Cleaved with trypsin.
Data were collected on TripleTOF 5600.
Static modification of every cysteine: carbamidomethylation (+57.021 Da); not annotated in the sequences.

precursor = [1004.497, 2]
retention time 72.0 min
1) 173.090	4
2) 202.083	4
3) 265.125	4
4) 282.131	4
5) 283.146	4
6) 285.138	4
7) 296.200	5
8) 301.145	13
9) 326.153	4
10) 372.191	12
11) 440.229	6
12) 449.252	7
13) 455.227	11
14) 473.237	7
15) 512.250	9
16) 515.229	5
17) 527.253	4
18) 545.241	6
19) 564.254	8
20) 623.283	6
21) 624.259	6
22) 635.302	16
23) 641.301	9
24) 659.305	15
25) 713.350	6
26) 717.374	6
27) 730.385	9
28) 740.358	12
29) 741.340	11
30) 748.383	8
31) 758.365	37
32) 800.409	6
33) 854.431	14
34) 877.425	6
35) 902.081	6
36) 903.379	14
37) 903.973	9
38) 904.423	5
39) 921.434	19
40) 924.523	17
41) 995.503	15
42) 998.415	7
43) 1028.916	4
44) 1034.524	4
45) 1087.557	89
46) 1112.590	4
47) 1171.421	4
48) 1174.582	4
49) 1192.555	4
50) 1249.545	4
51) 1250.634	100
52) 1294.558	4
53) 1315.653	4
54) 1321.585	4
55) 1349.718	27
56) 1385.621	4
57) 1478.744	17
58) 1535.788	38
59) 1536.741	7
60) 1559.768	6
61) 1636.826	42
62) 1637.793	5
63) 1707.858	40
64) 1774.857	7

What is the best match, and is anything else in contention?
NSVATGEVYPLELADSGASK
Probability correct: 99%

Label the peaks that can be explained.
* 202.08 = b2
* 301.15 = b3
* 372.19 = b4
* 455.23 = b5-H2O
* 473.24 = b5
* 512.25 = b6-H2O
* 564.25 = y6
* 635.30 = y7
* 641.30 = b7-H2O
* 659.31 = b7
* 730.39 = y8-H2O
* 740.36 = b8-H2O
* 741.34 = b8-NH3
* 748.38 = y8
* 758.37 = b8
* 854.43 = y17++
* 877.43 = y9
* 903.97 = y18++
* 921.43 = b9
* 995.50 = prec-H2O++
* 1087.56 = y11
* 1250.63 = y12
* 1349.72 = y13
* 1478.74 = y14
* 1535.79 = y15
* 1559.77 = b15
* 1636.83 = y16
* 1707.86 = y17
* 1774.86 = b18

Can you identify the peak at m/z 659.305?
What appears at m/z 659.305 is b7, namely the first 7 residues (NSVATGE), charge 1+.

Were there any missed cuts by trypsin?
The peptide contains none.

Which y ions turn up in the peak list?
y6, y7, y8, y9, y11, y12, y13, y14, y15, y16, y17 and y18.

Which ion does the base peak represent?
That's y12 at m/z 1250.634, in other words the last 12 residues (YPLELADSGASK), charge 1+.